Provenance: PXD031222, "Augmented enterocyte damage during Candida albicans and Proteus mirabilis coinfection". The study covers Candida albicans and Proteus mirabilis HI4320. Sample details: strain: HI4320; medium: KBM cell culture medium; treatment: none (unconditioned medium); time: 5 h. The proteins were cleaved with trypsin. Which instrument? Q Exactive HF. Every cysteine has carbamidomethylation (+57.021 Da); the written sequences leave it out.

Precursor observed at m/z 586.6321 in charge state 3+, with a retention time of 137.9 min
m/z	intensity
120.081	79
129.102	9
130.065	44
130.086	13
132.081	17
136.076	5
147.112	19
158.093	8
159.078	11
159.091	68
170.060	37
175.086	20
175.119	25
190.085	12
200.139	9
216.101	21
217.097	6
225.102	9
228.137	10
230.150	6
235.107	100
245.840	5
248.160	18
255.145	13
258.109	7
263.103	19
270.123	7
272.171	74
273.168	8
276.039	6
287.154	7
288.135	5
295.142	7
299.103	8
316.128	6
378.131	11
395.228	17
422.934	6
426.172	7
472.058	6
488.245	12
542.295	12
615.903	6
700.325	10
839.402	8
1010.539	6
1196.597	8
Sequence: DFDALNILRPDSEPR (0.90)
Calculated monoisotopic mass: 1756.8744 Da | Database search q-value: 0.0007 | Organism: Proteus mirabilis | Neutral mass: 1756.874 Da | Order taken from the database: D1-F2, A4-R9, P10-D11, S12-E13
Labelled peaks:
120.081	79	immonium F
129.102	9	none
130.065	44	none
130.086	13	none
132.081	17	none
136.076	5	none
147.112	19	none
158.093	8	y_1-NH3
159.078	11	none
159.091	68	none
170.060	37	none
175.086	20	none
175.119	25	y_1
190.085	12	none
200.139	9	int LN-CO
216.101	21	none
217.097	6	none
225.102	9	none
228.137	10	int LN
230.150	6	none
235.107	100	a_2
245.840	5	none
248.160	18	none
255.145	13	y_2-NH3
258.109	7	none
263.103	19	b_2
270.123	7	none
272.171	74	y_2
273.168	8	none
276.039	6	none
287.154	7	none
288.135	5	none
295.142	7	none
299.103	8	none
316.128	6	none
378.131	11	b_3
395.228	17	none
422.934	6	none
426.172	7	none
472.058	6	none
488.245	12	y_4
542.295	12	none
615.903	6	none
700.325	10	y_6
839.402	8	y_7-NH3
1010.539	6	none
1196.597	8	none